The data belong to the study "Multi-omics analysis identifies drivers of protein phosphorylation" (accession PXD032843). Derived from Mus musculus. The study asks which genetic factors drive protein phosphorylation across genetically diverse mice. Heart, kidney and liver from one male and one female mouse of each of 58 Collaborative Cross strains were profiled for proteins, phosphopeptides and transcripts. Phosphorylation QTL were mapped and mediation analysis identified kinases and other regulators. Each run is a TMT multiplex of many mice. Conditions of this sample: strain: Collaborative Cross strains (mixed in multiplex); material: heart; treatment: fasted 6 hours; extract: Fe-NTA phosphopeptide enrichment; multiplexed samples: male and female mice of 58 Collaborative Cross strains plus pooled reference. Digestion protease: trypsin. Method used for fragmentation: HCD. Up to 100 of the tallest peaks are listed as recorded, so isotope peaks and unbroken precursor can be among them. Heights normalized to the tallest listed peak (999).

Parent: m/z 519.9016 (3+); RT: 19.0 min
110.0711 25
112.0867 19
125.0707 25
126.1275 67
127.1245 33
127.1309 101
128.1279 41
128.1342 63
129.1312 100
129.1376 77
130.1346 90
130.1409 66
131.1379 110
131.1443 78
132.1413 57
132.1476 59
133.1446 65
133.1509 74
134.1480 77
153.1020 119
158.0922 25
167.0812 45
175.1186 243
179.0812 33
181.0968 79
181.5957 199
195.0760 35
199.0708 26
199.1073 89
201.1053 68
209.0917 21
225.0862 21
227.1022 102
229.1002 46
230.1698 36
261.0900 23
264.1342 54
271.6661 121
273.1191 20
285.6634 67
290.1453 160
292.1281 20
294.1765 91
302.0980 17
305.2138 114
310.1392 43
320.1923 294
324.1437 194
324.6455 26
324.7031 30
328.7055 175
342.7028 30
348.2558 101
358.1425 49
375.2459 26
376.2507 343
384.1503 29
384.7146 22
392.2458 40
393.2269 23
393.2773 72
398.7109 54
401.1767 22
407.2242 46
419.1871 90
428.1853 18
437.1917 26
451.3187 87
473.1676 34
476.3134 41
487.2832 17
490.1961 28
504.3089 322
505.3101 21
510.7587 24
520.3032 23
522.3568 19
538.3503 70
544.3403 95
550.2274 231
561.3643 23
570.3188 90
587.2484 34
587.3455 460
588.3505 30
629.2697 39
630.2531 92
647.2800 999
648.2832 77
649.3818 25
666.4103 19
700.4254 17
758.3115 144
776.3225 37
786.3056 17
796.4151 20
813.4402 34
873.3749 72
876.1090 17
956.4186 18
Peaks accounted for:
m/z 112.09: imm. R-NH3
m/z 126.13: reporter ion
m/z 127.12: reporter ion
m/z 127.13: reporter ion
m/z 128.13: reporter ion
m/z 128.13: reporter ion
m/z 129.13: reporter ion
m/z 129.14: reporter ion
m/z 130.13: reporter ion
m/z 130.14: reporter ion
m/z 131.14: reporter ion
m/z 131.14: reporter ion
m/z 132.14: reporter ion
m/z 132.15: reporter ion
m/z 133.14: reporter ion
m/z 133.15: reporter ion
m/z 134.15: reporter ion
m/z 158.09: y1-NH3
m/z 175.12: y1
m/z 199.11: int. PE-CO
m/z 201.11: int. PM-CO
m/z 209.09: int. PE-H2O
m/z 227.10: int. PE
m/z 229.10: int. PM
m/z 261.09: int. ME
m/z 273.12: y2-NH3
m/z 290.15: y2
m/z 305.21: whole tag
m/z 324.14: y5^2
m/z 324.65: y5^2 13C
m/z 348.26: a1
m/z 358.14: int. EPM
m/z 376.25: b1
m/z 401.18: y3-H2O
m/z 419.19: y3
m/z 428.19: y7-H2O^2
m/z 437.19: y7^2
m/z 473.17: int. PMED
m/z 476.31: a2
m/z 487.28: b2-NH3
m/z 504.31: b2
m/z 505.31: b2 13C
m/z 550.23: y4
m/z 587.35: b3-H3PO4
m/z 588.35: b3-H3PO4 13C
m/z 629.27: y5-H2O
m/z 630.25: y5-NH3
m/z 647.28: y5
m/z 648.28: y5 13C
m/z 758.31: y6-H2O
m/z 776.32: y6
m/z 813.44: b5-H3PO4
m/z 873.37: y7
m/z 956.42: y8-H3PO4
Matches:
  [TMTpro]-AQT[Phospho]PEPMEDR (confidence 99%)
Mods: a TMTpro tag on the N-terminus and phosphorylation on T3; Formula: C55[13C]7H102N15[15N]2O25PS; Calculated mass: 1556.6867 Da; Intensity explained: 69%; Bonds covered: 9 of 9; From protein: Coiled-coil domain-containing protein 9B (Ccdc9b, A3KGF9); Location: 494-503; Taxon: Mus musculus